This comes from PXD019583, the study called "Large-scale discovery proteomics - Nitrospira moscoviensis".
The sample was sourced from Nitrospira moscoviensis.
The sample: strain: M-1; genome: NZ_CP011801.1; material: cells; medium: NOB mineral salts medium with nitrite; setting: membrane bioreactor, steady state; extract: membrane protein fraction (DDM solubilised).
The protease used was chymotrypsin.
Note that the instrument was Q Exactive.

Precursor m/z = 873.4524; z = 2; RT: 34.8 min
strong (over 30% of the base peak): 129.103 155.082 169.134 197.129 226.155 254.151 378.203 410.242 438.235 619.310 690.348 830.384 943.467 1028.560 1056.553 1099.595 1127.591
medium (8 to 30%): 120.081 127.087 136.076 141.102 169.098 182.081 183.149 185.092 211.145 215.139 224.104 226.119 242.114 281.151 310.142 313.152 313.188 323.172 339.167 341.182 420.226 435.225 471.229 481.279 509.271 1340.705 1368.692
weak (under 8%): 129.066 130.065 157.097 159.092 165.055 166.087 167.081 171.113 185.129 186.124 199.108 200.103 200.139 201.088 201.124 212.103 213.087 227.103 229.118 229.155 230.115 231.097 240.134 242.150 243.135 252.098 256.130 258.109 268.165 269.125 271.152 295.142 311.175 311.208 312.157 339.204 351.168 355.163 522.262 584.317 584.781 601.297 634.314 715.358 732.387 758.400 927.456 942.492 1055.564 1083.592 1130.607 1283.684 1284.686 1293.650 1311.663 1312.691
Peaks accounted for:
- 182.081: y1
- 281.151: y2
- 378.203: y3
- 435.225: y4
- 522.262: y5
- 619.310: y6
- 690.348: y7
- 271.152: b3
- 471.229: b5
- 584.317: b6
- 715.358: b7
- 830.384: b8
- 943.467: b9
- 1056.553: b10
- 1127.591: b11
- 1368.692: b14
- 601.297: y6-H2O
- 1028.560: a10
- 1099.595: a11
- 1340.705: a14
- 224.104: internal PSG-H2O
- 242.114: internal PSG
- 254.151: internal GPV
- 256.130: internal APS
- 313.152: internal APSG
- 339.167: internal PSGP
- 341.182: internal SGPV
- 438.235: internal PSGPV
- 136.076: imm. Y
Ranking:
1) GGRAEIMDLIAPSGPVY (0.99)
Mods: none; Elemental formula: C77H124N20O24S; Mass error: +4.8 ppm; Matched intensity: 54%; Bonds covered: 13 of 16; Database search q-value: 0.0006; Source protein: Glutamate-1-semialdehyde 2,1-aminomutase (hemL, A0A0K2GJ57); Residues: 279-295; Organism: Nitrospira moscoviensis; Observed mass: 1744.890 Da; Residues the ladder does not order: G1-R3, A4-E5